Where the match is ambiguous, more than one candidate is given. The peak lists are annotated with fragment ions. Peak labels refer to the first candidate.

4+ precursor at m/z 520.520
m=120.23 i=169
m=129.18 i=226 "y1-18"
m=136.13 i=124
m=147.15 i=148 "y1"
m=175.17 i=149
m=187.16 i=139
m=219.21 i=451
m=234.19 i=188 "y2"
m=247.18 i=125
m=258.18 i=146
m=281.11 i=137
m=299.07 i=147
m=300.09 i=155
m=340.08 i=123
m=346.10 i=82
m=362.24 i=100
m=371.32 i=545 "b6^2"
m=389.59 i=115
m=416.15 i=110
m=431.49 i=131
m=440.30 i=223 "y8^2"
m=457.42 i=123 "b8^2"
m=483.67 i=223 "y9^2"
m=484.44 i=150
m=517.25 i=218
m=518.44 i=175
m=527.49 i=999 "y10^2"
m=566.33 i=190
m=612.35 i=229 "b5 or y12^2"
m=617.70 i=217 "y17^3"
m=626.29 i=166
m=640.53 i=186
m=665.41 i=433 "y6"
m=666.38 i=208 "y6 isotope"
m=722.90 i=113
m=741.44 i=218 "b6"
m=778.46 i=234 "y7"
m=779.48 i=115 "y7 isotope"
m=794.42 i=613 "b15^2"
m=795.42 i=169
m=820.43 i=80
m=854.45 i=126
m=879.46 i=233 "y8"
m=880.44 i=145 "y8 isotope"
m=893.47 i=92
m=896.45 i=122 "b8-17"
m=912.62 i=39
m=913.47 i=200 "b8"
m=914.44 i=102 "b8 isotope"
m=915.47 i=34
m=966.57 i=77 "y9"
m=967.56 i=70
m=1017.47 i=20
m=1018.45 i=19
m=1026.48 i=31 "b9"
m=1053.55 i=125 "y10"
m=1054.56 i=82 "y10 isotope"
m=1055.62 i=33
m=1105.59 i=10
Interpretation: NDLRIEDGISSTLSSKESK
Estimated confidence: very strong
Calculated mass: 2078.0491 Da; Intensity explained: 59%; From protein: Leucine zipper protein 1 (Luzp1, Q8R4U7); Position in protein: 239-257; Order not fixed by the main ion series: N1-D2, L3-E6, D7-G8, K16-E17

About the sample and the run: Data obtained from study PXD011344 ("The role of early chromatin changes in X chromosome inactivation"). Sampled organism(s): Mus musculus. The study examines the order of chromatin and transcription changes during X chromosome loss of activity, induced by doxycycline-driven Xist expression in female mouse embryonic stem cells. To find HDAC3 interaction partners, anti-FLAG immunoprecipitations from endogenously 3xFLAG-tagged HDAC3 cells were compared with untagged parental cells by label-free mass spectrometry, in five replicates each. Sample details: strain: TX1072 female embryonic stem cell line or derived clone; material: embryonic stem cell nuclear extract; extract: anti-FLAG immunoprecipitation, on-bead digest. Proteolysis: trypsin. The instrument was Orbitrap Fusion, and the fragmentation method was HCD. MS2 resolution: low (0.5 m/z tolerance).